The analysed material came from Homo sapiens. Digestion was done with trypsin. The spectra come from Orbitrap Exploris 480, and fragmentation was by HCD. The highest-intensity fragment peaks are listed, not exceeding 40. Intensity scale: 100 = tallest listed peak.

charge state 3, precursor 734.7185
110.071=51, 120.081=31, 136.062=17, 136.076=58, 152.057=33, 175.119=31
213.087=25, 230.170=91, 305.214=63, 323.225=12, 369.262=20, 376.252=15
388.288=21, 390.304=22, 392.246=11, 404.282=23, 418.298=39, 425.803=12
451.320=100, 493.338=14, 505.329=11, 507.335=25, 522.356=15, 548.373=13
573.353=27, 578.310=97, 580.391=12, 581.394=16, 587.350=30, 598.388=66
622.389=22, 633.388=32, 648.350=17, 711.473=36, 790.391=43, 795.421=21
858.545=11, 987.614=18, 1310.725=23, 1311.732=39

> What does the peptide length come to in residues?
Number of residues: 14.

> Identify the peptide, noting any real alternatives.
(+304.21)-ASDPDTEDDQIIFK(+304.21)
Estimated probability: 0.99

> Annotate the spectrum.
{"120.081": "imm(F)", "305.214": "cleaved tag", "376.252": "b1", "451.320": "y1", "578.310": "b3", "598.388": "y2", "711.473": "y3", "790.391": "b5"}

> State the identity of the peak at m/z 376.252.
m/z 376.252 = b1; the first residue (A), charge 1+.